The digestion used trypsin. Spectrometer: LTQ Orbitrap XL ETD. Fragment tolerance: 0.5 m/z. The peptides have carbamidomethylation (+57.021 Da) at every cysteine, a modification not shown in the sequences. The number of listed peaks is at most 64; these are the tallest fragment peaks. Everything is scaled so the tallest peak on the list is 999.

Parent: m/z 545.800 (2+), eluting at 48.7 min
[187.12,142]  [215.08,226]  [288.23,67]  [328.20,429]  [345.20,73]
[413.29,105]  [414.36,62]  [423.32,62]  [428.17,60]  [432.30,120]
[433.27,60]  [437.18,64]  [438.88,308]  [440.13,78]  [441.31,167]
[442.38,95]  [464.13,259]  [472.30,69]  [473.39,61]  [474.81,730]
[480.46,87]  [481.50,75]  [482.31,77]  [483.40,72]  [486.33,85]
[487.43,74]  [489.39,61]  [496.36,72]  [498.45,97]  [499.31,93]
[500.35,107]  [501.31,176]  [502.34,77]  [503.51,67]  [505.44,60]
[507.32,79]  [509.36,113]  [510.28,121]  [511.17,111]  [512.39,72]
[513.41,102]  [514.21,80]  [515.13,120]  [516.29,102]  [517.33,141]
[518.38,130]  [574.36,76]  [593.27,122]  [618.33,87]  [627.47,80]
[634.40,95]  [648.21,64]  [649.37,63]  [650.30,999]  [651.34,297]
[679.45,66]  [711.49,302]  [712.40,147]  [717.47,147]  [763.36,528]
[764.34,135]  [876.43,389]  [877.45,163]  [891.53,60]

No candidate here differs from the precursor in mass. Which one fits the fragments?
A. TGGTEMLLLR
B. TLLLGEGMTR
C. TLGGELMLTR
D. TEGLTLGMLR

Candidate B: TLLLGEGMTR. Totals of matched b and y ions: 2 for A, 11 for B, 3 for C and 2 for D.

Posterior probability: 99%
Fragment assignments: a2+ at 187.12, b2+ at 215.08, b3+ at 328.20, a4+ at 413.29, b4-H2O+ at 423.32, y8++ at 438.88, b4+ at 441.31, y4+ at 464.13, b5+ at 498.45, y5+ at 593.27, b6+ at 627.47, y6+ at 650.30, y6+ isotope at 651.34, y7+ at 763.36, y7+ isotope at 764.34, y8+ at 876.43, y8+ isotope at 877.45